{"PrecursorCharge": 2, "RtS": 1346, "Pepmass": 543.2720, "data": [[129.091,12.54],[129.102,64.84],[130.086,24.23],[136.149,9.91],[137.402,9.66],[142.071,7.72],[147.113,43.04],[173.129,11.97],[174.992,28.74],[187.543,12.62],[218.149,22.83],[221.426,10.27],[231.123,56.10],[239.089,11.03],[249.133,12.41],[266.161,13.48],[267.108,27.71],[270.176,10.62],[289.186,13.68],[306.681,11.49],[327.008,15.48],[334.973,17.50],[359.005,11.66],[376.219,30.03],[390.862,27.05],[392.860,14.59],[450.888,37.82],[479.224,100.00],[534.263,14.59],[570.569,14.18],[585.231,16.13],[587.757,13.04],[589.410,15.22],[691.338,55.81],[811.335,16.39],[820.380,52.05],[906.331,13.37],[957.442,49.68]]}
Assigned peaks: y1-H2O = 129.10 | y1-NH3 = 130.09 | y1 = 147.11 | y2 = 218.15 | b2-NH3 = 249.13 | b2 = 266.16 | HE internal = 267.11 | y3 = 289.19 | y4 = 376.22 | y8^2 = 479.22 | precursor-H2O^2 = 534.26 | y6 = 691.34 | y7 = 820.38 | y8 = 957.44
ID: KHEWESAAK 99%
PTMs: none
Monoisotopic mass: 1084.5302 Da
Explained intensity: 56%
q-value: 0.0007
Measured neutral mass: 1084.529 Da
Residues the ladder does not order: W4-E5

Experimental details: Digestion of the proteins employed trypsin. The instrument used was Orbitrap Fusion.